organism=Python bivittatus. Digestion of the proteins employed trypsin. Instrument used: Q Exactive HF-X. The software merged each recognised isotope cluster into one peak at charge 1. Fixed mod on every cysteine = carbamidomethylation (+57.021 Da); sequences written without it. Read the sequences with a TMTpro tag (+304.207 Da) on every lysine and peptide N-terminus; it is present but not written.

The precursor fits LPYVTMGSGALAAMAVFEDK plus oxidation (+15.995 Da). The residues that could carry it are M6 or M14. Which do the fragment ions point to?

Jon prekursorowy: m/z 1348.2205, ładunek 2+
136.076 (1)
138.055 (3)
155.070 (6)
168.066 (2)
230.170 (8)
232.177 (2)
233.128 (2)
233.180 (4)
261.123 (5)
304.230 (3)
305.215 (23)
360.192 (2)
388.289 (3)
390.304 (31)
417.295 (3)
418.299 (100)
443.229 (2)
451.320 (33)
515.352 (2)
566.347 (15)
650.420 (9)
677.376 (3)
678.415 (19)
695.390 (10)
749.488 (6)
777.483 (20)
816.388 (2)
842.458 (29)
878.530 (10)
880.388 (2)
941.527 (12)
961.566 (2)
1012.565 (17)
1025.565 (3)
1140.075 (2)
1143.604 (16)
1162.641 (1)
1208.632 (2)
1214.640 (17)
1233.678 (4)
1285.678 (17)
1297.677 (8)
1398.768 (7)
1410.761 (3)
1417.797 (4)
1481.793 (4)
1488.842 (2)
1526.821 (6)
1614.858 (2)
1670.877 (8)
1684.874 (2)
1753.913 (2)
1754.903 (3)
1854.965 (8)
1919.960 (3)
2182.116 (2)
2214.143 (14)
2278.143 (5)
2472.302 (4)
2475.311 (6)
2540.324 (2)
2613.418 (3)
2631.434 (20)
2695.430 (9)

The modification is assigned to M6: LPYVTM(+15.99)GSGALAAMAVFEDK. The observation of y7+ at 1143.604, y8+ at 1214.640 and y9+ at 1285.678 is consistent with M6 and inconsistent with M14.

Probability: 99%
Assignments:
m/z 136.076: imm. Y
m/z 233.128: internal PY-CO
m/z 261.123: internal PY
m/z 305.215: intact tag
m/z 360.192: internal PYV
m/z 390.304: a1+
m/z 418.299: b1+
m/z 451.320: y1+
m/z 515.352: b2+
m/z 566.347: y2+
m/z 650.420: a3+
m/z 677.376: y3-H2O+
m/z 678.415: b3+
m/z 695.390: y3+
m/z 749.488: a4+
m/z 777.483: b4+
m/z 842.458: y4+
m/z 878.530: b5+
m/z 941.527: y5+
m/z 961.566: b6-CH4SO+
m/z 1012.565: y6+
m/z 1025.565: b6+
m/z 1143.604: y7+
m/z 1162.641: b9-CH4SO+
m/z 1208.632: b9-H2O+
m/z 1214.640: y8+
m/z 1233.678: b10-CH4SO+
m/z 1285.678: y9+
m/z 1297.677: b10+
m/z 1398.768: y10+
m/z 1410.761: b11+
m/z 1417.797: b12-CH4SO+
m/z 1481.793: b12+
m/z 1488.842: b13-CH4SO+
m/z 1526.821: y12+
m/z 1670.877: y14+
m/z 1753.913: y15-CH4SO+
m/z 1754.903: b15+
m/z 1854.965: y16-CH4SO+
m/z 2214.143: y19-CH4SO+
m/z 2278.143: y19+
m/z 2695.430: precursor+